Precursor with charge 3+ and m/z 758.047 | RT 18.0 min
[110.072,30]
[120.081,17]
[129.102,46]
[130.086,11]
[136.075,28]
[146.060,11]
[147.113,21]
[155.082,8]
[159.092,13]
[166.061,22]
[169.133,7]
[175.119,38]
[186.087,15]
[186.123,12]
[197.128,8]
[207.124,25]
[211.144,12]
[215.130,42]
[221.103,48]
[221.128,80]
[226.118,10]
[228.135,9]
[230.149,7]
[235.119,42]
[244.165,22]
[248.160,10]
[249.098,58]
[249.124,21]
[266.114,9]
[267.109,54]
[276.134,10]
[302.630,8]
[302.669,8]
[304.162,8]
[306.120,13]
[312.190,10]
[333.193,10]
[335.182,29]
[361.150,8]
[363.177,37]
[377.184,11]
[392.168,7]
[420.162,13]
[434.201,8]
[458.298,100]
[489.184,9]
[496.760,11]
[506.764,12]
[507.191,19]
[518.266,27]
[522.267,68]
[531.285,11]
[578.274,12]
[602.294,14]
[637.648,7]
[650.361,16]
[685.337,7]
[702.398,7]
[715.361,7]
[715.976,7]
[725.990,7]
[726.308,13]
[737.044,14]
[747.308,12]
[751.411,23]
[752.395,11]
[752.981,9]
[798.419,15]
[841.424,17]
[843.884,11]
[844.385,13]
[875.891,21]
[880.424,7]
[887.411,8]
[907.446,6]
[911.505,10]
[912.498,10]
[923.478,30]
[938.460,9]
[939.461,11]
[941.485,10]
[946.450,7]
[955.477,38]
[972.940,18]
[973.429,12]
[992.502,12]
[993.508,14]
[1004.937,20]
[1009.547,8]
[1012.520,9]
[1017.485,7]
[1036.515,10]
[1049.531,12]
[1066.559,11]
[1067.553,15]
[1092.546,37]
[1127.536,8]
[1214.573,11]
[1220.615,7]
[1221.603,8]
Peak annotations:
* 175.119 = y(1)
* 522.267 = y(4)
* 650.361 = y(5)
* 751.411 = y(6)
* 941.485 = y(7)
* 1012.520 = y(8)
* 506.764 = y(8)^2
* 1214.573 = y(10)
* 955.477 = y(16)^2
* 715.361 = y(18)^3
* 226.118 = b(3)
* 363.177 = b(4)
* 685.337 = b(7)
* 798.419 = b(8)
* 911.505 = b(9)
* 923.478 = y(7)-H2O
* 335.182 = a(4)
* 110.072 = imm. H
* 136.075 = imm. Y
* 159.092 = imm. W
Shortlist:
1. GAPHPPQLLM[+15.9949]SDAW[+3.9949]TKPYSR: good
Modified residues: oxidation on M10 and oxidation to kynurenine on W14
Molecular formula: C101H154N28O30S
Monoisotopic mass: 2271.1106 Da
Explained intensity: 25%
Backbone bonds with an ion: 13 of 19
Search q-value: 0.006
Protein: Glycine cleavage system P protein (LOC100845191, I1HQW3)
Protein positions: 962-981
Protein's organism: Brachypodium distachyon

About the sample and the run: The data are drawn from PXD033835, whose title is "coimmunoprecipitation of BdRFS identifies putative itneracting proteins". The sample analysed here came from Brachypodium distachyon. The sample: material: leaf; health: healthy; extract: co-immunoprecipitation eluate, in-gel trypsin digest. Enzymatic digestion was performed using trypsin. Which instrument and fragmentation? Q Exactive HF and HCD.